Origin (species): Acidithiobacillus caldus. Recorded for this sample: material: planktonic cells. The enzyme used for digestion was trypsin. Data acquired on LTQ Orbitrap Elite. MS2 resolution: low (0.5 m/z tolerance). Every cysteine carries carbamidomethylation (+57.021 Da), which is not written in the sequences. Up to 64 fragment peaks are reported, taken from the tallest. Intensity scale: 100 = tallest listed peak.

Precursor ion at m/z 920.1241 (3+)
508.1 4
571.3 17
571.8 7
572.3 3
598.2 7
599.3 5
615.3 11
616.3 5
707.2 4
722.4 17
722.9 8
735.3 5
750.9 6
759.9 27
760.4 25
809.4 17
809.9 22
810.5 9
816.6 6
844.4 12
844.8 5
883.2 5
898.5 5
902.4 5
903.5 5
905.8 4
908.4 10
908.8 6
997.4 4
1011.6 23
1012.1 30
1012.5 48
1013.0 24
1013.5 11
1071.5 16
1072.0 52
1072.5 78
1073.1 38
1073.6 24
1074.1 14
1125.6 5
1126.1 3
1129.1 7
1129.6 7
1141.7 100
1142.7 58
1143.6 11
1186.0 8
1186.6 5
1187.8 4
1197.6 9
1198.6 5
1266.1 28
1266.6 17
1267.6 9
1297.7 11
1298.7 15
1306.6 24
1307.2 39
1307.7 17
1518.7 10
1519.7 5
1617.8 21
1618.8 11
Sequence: [+43.0058]-VIHEFGGDIGETYGVPVEEIQEGIK (0.30)
Measured neutral mass: 2757.350 Da
Explained peaks: y10^2 (571.3), b14-H2O^2 (750.9), b14^2 (759.9), b15^2 (809.4), y7 (816.6), b8 (898.5), b9 (1011.6), y10 (1141.7), y10 M+1 (1142.7), b11 (1197.6), b11 M+1 (1198.6), y12 (1297.7), b12 (1298.7), b24^2 (1306.6), b14 (1518.7), b14 M+1 (1519.7), b15 (1617.8), b15 M+1 (1618.8)